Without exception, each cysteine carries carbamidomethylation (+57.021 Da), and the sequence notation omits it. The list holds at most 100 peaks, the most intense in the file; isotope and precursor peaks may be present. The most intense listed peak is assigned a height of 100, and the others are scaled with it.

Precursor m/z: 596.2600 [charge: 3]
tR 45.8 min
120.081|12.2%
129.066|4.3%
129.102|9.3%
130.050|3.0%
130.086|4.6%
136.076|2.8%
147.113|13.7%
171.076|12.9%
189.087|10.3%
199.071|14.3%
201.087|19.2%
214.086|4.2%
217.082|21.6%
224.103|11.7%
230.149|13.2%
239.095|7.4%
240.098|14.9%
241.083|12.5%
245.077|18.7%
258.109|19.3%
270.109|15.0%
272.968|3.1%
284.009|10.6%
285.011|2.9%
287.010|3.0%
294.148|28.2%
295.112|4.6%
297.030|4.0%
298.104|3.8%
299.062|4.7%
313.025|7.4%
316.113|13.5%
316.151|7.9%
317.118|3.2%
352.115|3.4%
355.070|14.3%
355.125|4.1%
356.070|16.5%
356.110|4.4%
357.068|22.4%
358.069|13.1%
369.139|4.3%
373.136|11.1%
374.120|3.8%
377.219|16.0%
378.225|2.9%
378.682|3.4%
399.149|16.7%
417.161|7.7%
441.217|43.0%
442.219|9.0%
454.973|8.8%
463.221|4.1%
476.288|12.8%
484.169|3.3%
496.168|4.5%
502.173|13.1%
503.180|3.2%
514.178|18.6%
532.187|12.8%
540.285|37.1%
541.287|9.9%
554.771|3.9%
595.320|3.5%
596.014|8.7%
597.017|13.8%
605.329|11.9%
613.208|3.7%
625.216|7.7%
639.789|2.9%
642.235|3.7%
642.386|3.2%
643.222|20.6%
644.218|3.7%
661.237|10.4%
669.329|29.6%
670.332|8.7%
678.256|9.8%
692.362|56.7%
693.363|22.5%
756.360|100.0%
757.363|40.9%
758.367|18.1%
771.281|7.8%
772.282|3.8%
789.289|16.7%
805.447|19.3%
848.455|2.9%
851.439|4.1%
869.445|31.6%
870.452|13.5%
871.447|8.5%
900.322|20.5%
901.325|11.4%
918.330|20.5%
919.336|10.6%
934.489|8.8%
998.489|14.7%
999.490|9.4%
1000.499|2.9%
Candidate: ESAEDEQELSEVFM[Oxidation]K, 99%
Modified residues: oxidation on M14
Chemical formula: C74H115N17O32S
Calculated mass: 1785.7615 Da
Error: -1.8 ppm
Intensity explained: 79%
Backbone bonds with an ion: 12 of 14
From protein: DNA-directed RNA polymerase II subunit RPB4 (POLR2D, O15514)
Order taken from the database: E1-S2, A3-E4
Peak annotations:
756.360,y6
692.362,y6-CH4SO
441.217,y3
757.363,y6 isotope
540.285,y4
869.445,y7
669.329,y5
294.148,y2
693.363,y6-CH4SO isotope
217.082,b2
643.222,b6-H2O
900.322,b8-H2O
918.330,b8
805.447,y7-CH4SO
258.109,internal EQ
201.087,internal AE
245.077,internal ED
514.178,b5-H2O
758.367,y6 2nd isotope
399.149,b4-H2O
789.289,b7
377.219,y3-CH4SO
270.109,b3-H2O
240.098,internal EQ-H2O
998.489,y8
199.071,b2-H2O
147.113,y1
316.113,internal AED
870.452,y7 isotope
230.149,y2-CH4SO
476.288,y4-CH4SO
532.187,b5
120.081,Imm-F
605.329,y5-CH4SO
901.325,b8-H2O isotope
373.136,internal DEQ
919.336,b8 isotope
661.237,b6
189.087,a2
541.287,y4 isotope
999.490,y8 isotope
129.102,y1-H2O
442.219,y3 isotope
934.489,y8-CH4SO
670.332,y5 isotope
871.447,y7 2nd isotope
316.151,internal SEV
771.281,b7-H2O
417.161,b4
130.086,y1-NH3
295.112,internal FM[Oxidation]
356.110,internal EDE-H2O
463.221,internal SEVF
355.125,internal DEQ-H2O
851.439,y7-H2O
554.771,y9-H2O++
374.120,internal EDE
772.282,b7-H2O isotope
298.104,internal AED-H2O
378.682,y6++
317.118,internal AED isotope
1000.499,y8 2nd isotope
378.225,y3-CH4SO isotope

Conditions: Derived from Homo sapiens. Frag. method: HCD.